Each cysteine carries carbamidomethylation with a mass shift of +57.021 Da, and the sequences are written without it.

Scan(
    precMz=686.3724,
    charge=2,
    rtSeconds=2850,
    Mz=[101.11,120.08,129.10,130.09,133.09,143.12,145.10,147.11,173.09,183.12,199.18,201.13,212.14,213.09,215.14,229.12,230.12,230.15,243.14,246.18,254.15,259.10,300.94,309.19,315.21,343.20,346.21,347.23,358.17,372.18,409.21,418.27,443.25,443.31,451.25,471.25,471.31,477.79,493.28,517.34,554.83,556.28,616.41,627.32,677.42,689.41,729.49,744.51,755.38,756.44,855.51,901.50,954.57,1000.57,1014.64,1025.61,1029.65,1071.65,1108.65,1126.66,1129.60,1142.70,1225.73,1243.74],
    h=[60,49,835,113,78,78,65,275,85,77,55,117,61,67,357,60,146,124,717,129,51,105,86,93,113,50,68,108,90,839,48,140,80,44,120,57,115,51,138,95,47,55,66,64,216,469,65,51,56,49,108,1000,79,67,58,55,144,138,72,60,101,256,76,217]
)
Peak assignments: 147.11 [y1], 346.21 [y3], 493.28 [y4], 689.41 [y6], 901.50 [y8], 451.25 [y8++], 1000.57 [y9], 1129.60 [y10], 243.14 [b2], 372.18 [b3], 129.10 [y1-H2O], 130.09 [y1-NH3], 215.14 [a2], 358.17 [int. EEV], 409.21 [int. VPDP], 556.28 [int. PDPVF], 101.11 [imm K], 120.08 [imm F]
Proposed peptide: IEEVPDPVFAQK
Match confidence: confident
PTMs: none; Formula: C63H98N14O20; Precursor mass error: +16.1 ppm; Matched intensity: 56%
Looks chimeric with: KTAGIGDIVVATVK [z=2] - 230.15 [b2], 246.18 [y2], 347.23 [y3], 418.27 [y4], 517.34 [y5], 616.41 [y6], 729.49 [y7], 855.51 [b9], 954.57 [b10], 1025.61 [b11], 1071.65 [y11], 1126.66 [b12], 1142.70 [y12], 1225.73 [b13], 1243.74 [y13]

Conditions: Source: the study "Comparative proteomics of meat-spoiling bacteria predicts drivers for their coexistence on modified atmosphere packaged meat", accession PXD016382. Sample conditions: material: bacterial cells; medium: meat simulation medium; time: exponential growth phase. Protein cleavage by trypsin. Instrument: Q Exactive HF-X, HCD.